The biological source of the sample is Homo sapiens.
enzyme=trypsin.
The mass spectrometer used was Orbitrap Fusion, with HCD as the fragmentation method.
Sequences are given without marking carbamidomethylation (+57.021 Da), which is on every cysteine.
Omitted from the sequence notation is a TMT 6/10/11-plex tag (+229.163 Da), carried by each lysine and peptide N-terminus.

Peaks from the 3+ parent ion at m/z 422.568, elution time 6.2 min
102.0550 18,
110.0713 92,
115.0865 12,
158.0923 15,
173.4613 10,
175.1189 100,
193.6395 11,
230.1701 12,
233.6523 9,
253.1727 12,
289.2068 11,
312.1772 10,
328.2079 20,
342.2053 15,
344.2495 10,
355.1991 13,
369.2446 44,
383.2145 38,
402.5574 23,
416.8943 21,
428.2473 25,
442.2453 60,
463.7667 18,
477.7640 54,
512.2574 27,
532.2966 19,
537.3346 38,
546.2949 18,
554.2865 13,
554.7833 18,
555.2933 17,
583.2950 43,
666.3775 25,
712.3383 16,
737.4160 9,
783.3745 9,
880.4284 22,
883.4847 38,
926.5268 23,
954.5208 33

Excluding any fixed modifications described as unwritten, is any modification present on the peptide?
No, none.

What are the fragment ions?
y1: 175.1189
y2: 312.1772
y3: 383.2145
y4: 512.2574
y5: 583.2950
y6: 712.3383
y7: 783.3745
y8: 880.4284
b1 2+: 193.6395
b4 2+: 342.2053
b6: 883.4847
b6 2+: 442.2453
b7: 954.5208
b7 2+: 477.7640
b8 2+: 546.2949
y1-NH3: 158.0923
b2-NH3 2+: 233.6523
b3-NH3: 537.3346
b4-NH3: 666.3775
b5-NH3: 737.4160
a7: 926.5268
prec-NH3 3+: 416.8943
Imm-E: 102.0550
Imm-H: 110.0713
intact tag: 230.1701

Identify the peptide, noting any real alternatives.
RPAEAEAHR, confident, 99%

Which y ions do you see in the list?
y1, y2, y3, y4, y5, y6, y7 and y8.